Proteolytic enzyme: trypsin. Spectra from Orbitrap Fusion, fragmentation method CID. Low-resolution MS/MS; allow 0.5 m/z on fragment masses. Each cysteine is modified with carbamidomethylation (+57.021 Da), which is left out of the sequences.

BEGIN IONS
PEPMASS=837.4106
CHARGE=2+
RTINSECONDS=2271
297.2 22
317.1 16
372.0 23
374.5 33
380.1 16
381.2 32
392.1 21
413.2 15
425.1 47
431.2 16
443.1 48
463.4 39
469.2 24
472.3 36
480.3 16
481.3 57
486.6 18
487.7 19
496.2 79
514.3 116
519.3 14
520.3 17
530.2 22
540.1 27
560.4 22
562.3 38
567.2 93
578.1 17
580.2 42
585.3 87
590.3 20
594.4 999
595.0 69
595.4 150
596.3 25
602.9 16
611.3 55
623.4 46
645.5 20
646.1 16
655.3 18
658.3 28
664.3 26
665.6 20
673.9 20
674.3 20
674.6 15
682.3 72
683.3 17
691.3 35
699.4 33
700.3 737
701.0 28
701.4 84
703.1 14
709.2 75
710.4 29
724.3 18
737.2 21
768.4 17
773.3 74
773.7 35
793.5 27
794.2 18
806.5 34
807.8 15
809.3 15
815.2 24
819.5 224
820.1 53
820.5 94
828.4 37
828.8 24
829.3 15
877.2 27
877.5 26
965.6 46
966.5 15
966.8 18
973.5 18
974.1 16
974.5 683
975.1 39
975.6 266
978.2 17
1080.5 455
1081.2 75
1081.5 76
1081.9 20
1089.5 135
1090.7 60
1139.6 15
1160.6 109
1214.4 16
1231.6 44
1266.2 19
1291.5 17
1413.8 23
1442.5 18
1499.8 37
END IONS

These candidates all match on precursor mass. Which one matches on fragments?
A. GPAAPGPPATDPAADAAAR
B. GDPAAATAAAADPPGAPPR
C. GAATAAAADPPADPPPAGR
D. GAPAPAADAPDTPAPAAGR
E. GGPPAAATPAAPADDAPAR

Option: C; peptide: GAATAAAADPPADPPPAGR. Matches among the b and y ions: 5 for A, 11 for B, 19 for C, 7 for D and 5 for E.

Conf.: 0.99
Peak assignments:
mz,ion
594.4,y6
877.5,y9
974.5,y10
1089.5,y11
1160.6,y12
1231.6,y13
443.1,b6
514.3,b7
585.3,b8
700.3,b9
965.6,b12
1080.5,b13
1499.8,b18
691.3,y7-H2O
496.2,b7-H2O
567.2,b8-H2O
682.3,b9-H2O
828.4,p-H2O²⁺
683.3,b9-H2O iso1
966.5,b12 iso1
1090.7,y11 iso1